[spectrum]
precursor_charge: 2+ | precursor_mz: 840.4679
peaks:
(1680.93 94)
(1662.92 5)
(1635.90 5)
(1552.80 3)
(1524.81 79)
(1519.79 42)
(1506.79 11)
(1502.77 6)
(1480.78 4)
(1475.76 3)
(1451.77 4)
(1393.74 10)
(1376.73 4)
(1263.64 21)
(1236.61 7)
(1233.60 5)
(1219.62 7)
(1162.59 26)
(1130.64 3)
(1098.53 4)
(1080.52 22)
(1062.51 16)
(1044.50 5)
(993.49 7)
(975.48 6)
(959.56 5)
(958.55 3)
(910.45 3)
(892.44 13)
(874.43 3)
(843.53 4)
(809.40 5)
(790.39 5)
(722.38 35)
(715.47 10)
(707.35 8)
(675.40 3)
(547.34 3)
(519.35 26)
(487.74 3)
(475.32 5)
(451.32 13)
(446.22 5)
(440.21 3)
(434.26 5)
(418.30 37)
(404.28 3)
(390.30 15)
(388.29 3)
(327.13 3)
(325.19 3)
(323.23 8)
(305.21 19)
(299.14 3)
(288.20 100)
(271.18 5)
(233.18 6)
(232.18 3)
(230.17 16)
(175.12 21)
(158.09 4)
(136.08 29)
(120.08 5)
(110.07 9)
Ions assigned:
ion	m/z
y1	175.12
y2	288.20
y6	722.38
b1	418.30
b2	519.35
b4	715.47
b5	843.53
b6	958.55
b8	1130.64
y1-17	158.09
y2-17	271.18
a1	390.30
PVQ internal	325.19
PVQD internal	440.21
imm F	120.08
whole tag	305.21
Proposed peptide: [TMTpro]-ITPVQDTAFDLR (confident, 99%)
Modifications: a TMTpro tag on the N-terminus | Molecular formula: C69[13C]7H123N17[15N]2O23 | Theoretical neutral mass: 1678.9215 Da | Precursor error: -0.1 ppm | Explained intensity: 34% | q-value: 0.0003 | From protein: Aldose 1-epimerase (GALM, A0A9F2W9G5) | Residues: 214-225 | Taxon: Python bivittatus | Order not fixed by the main ion series: P3-V4, T7-A8, F9-D10

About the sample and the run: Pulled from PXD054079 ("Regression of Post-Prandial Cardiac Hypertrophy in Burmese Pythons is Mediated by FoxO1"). Organism(s): Python bivittatus. Sample conditions: material: heart ventricle tissue; mixed: pooled feeding timepoints (TMT multiplex). Protease: trypsin. Data were collected on Q Exactive HF-X. Fragment m/z values are singly charged equivalents where a charge could be assigned, and as recorded otherwise.